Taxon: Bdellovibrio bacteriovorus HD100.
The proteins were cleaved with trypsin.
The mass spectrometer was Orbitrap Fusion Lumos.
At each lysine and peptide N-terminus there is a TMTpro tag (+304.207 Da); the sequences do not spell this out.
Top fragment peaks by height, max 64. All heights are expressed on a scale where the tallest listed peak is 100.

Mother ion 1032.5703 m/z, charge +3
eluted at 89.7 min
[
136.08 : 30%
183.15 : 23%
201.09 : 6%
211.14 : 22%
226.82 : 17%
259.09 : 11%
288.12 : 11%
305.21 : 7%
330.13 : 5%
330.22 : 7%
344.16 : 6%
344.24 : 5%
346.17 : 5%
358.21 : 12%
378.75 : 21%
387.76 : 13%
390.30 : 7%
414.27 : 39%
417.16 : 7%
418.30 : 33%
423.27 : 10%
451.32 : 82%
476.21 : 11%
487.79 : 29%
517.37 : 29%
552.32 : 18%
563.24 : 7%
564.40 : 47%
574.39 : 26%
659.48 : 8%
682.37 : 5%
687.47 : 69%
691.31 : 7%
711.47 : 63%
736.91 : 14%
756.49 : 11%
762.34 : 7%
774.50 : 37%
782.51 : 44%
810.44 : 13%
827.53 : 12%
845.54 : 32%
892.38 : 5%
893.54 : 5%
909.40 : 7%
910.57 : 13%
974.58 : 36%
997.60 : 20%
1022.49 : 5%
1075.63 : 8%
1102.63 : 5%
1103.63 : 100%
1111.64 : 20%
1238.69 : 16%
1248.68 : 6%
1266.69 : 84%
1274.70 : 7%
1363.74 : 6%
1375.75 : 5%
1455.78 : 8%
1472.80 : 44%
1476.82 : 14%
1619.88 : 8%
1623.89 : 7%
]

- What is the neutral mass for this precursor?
  Neutral mass: 3094.689 Da; formula: (m/z − 1.00728) × 3.

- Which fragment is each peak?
  136.08: Y immonium | 183.15: int. PI-CO | 201.09: int. AE | 211.14: int. PI | 259.09: int. EE | 288.12: int. SAE | 305.21: whole tag | 330.13: int. AEE | 346.17: int. FPT | 358.21: int. PIF | 390.30: a1 | 417.16: int. SAEE | 418.30: b1 | 451.32: y1 | 476.21: int. PTYN | 517.37: b2 | 563.24: int. PTYNS | 564.40: y2 | 574.39: b3 | 659.48: a4 | 687.47: b4 | 691.31: int. PTYNSQ | 711.47: y3 | 736.91: y10^2+ | 756.49: b5-H2O | 774.50: b5 | 782.51: y4 | 810.44: y11^2+ | 827.53: b6-H2O | 845.54: b6 | 893.54: y5-NH3 | 910.57: y5 | 974.58: b7 | 997.60: y6 | 1075.63: a8 | 1103.63: b8 | 1111.64: y7 | 1238.69: a9 | 1248.68: b9-H2O | 1266.69: b9 | 1274.70: y8 | 1363.74: b10 | 1375.75: y9 | 1455.78: y10-NH3 | 1472.80: y10 | 1476.82: b11 | 1619.88: y11 | 1623.89: b12

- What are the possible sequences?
  IVGISAEEYPIFPTYNSQAFIK
ID confidence: 99%